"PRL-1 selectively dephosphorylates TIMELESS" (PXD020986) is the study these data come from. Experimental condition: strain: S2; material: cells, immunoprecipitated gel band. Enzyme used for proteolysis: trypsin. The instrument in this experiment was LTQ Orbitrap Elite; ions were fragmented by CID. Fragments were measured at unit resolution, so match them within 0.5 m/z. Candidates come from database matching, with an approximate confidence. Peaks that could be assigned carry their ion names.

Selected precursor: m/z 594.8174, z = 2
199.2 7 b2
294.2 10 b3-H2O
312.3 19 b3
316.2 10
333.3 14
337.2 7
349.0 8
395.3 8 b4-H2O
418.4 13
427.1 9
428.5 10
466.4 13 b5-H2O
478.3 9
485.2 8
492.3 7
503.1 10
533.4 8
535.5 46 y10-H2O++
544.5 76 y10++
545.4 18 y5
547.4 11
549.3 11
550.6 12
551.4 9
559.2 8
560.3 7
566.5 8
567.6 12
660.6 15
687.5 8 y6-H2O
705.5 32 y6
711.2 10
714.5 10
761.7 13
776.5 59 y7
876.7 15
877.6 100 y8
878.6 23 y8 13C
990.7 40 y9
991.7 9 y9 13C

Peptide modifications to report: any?
The answer is yes: carbamidomethylation on C6.

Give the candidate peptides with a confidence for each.
TPITAC(cam)PTISK (99%)

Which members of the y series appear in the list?
y5, y6, y7, y8, y9 and y10.

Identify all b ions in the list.
b2 and b3.